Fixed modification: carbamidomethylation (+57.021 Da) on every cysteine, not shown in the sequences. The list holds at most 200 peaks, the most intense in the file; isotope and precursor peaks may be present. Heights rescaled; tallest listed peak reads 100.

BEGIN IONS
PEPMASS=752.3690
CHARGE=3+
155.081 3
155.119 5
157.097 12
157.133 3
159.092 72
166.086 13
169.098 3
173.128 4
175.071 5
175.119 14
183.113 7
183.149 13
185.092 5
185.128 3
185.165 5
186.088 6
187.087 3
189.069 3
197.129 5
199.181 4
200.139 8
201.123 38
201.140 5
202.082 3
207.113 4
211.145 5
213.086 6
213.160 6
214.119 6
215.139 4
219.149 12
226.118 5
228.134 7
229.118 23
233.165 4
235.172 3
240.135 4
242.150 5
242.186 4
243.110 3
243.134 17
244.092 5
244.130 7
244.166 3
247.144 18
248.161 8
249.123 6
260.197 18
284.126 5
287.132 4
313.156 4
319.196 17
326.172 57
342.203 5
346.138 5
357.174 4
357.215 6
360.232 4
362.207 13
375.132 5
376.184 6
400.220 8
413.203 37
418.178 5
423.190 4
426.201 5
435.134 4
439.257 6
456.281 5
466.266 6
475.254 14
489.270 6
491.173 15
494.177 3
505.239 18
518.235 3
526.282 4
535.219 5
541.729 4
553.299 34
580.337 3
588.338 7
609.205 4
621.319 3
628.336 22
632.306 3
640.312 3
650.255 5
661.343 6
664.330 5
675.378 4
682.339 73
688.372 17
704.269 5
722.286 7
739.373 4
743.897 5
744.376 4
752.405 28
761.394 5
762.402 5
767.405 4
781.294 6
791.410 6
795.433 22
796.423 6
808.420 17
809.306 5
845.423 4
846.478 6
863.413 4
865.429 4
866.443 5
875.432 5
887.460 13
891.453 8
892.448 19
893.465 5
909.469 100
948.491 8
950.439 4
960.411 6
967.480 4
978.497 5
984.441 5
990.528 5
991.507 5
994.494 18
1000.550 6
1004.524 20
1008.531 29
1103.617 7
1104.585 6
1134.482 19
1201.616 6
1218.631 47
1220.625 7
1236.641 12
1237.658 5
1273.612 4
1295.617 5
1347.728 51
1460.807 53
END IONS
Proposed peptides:
1. SSMGMDISPLDLVNIESFATK - 0.99
Precursor mass error: -0.4 ppm
Share of listed intensity explained: 36%
Backbone bonds with an ion: 14 of 20
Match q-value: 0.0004
From protein: Nucleolar protein 56 (NEMVEDRAFT_v1g170437, A7SGM6)
Protein's organism: Nematostella vectensis
Precursor neutral mass: 2254.085 Da
Residues the ladder does not order: M3-M5, S8-L10, T20-K21
Fragment ions:
175.071	b2
248.161	y2
319.196	y3
326.172	internal PLD
342.203	internal LDL
413.203	internal DISP
435.134	internal MGMD
439.257	internal PLDL
466.266	y4
494.177	b5
553.299	y5
609.205	b6
664.330	y6-H2O
682.339	y6
704.269	b7-H2O
722.286	b7
767.405	y14(2+)
795.433	y7
891.453	y8-H2O
892.448	y8-NH3
909.469	y8
990.528	y9-H2O
991.507	y9-NH3
1008.531	y9
1103.617	y10-H2O
1104.585	y10-NH3
1134.482	b11
1218.631	y11-H2O
1236.641	y11

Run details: Species: Nematostella vectensis. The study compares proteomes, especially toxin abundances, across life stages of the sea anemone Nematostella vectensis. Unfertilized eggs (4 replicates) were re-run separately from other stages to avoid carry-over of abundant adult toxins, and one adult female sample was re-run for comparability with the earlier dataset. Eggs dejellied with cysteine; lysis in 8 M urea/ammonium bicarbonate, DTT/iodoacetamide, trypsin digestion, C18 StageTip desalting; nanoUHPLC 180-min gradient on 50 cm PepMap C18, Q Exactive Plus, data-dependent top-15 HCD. The protease here was trypsin. Fragment peaks have been charge-reduced to 1+ wherever their charge could be determined.